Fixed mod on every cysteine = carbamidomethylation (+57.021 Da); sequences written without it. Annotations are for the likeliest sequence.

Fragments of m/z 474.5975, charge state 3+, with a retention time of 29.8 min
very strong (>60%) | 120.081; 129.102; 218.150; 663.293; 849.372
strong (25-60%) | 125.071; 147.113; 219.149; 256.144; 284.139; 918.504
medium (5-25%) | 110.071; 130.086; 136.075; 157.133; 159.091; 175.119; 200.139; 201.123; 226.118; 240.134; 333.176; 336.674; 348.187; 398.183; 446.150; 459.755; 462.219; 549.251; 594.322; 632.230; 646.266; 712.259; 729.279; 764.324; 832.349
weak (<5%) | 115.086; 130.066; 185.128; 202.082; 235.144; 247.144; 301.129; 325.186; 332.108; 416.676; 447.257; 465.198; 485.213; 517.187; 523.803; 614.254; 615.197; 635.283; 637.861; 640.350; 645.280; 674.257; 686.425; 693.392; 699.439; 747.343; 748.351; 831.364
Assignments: 147.113 y1, 348.187 y3, 447.257 y4, 594.322 y5, 693.392 y6, 918.504 y8, 459.755 y8^2, 523.803 y9^2, 637.861 y11^2, 247.144 b2, 129.102 y1-18, 130.086 y1-17, 219.149 a2, 325.186 int PQV, 120.081 F immonium
Best candidate: FVEKPQVFVSNK (99%)
Molecular formula: C67H104N16O18
Theoretical neutral mass: 1420.7715 Da
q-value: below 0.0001
Neutral mass: 1420.771 Da

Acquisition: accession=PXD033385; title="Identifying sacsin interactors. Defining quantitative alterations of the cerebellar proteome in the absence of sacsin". Species in the dataset: Homo sapiens and Mus musculus. Recorded for this sample: strain: C57BL/6; material: cerebellum; genotype: wild type; extract: whole tissue lysate (8 M urea); method: Orbitrap Exploris 480. Proteins were proteolysed with trypsin. The method of fragmentation was HCD.